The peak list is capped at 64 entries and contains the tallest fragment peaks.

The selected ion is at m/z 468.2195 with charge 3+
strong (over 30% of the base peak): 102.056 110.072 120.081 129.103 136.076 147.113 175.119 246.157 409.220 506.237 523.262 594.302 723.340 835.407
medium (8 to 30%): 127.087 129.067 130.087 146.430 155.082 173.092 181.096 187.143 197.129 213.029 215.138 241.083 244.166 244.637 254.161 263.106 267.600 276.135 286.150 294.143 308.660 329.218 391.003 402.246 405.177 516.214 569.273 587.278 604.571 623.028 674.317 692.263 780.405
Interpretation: M[Oxidation]KEFQEANYAR
Match probability: 99%
Modifications: oxidation on M1; Molecular formula: C60H91N17O20S; Mass error: +1.4 ppm; Matched intensity: 53%; Backbone bonds with an ion: 8 of 10; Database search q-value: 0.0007; From protein: Polyhomeotic-like protein 1 (PHC1, P78364); Protein's organism: Homo sapiens; Neutral mass: 1401.637 Da
Annotation:
m/z 523.262: y4+
m/z 120.081: immonium F
m/z 175.119: y1+
m/z 136.076: immonium Y
m/z 102.056: immonium E
m/z 409.220: y3+
m/z 594.302: y5+
m/z 246.157: y2+
m/z 723.340: y6+
m/z 506.237: y4-NH3+
m/z 276.135: b2+
m/z 405.177: b3+

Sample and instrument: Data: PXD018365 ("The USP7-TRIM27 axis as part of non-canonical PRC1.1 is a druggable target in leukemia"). Species of origin: Homo sapiens. Conditions of this sample: strain: K562; genotype: expressing GFP-RING1B; treatment: vehicle (DMSO); extract: GFP-Trap pull-down. Proteins were digested with trypsin. Instrument and fragmentation method: Q Exactive, HCD.